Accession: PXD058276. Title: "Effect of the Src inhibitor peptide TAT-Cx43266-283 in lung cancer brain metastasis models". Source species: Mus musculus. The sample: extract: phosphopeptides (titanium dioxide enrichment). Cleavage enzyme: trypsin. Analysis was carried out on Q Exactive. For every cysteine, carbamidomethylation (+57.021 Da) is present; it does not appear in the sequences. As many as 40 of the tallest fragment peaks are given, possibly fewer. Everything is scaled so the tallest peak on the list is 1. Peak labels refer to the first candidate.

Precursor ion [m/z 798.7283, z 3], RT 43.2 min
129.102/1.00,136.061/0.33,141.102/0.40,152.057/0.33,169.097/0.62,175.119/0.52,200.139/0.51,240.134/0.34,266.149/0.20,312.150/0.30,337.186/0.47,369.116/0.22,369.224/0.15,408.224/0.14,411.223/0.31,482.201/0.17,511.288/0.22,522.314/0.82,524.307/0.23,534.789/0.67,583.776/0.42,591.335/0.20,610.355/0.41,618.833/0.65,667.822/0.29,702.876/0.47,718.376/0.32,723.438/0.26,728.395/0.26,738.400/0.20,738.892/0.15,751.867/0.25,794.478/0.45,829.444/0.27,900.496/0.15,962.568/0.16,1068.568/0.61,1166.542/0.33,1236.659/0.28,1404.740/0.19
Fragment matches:
175.119 → y1 +R
522.314 → y4 +PLH
1166.542 → y10
583.776 → y10^2+
667.822 → y12^2+ +PA
751.867 → y14^2+ +PA
200.139 → b2 +AK
591.335 → y5-98
728.395 → y6-98
829.444 → y7-98
1068.568 → y10-98
534.789 → y10-98^2+
1236.659 → y12-98
618.833 → y12-98^2+
1404.740 → y14-98
702.876 → y14-98^2+
738.400 → y15-98^2+
511.288 → b5-98
610.355 → b6-98
723.438 → b7-98
794.478 → b8-98
962.568 → b10-98
141.102 → internal AP-28
169.097 → internal AP
240.134 → internal APA
266.149 → internal PAP
337.186 → internal APAP
408.224 → internal PAPAA
Interpretation: AKS[Phospho]ELVLAPAPAPAATHS[Phospho]PLHR 99%
Modified residues: phosphorylation on S3 and phosphorylation on S18 | Chemical formula: C100H166N30O34P2 | Protein match: Sphingosine kinase 2 (Sphk2, Q9JIA7) | Measured neutral mass: 2393.163 Da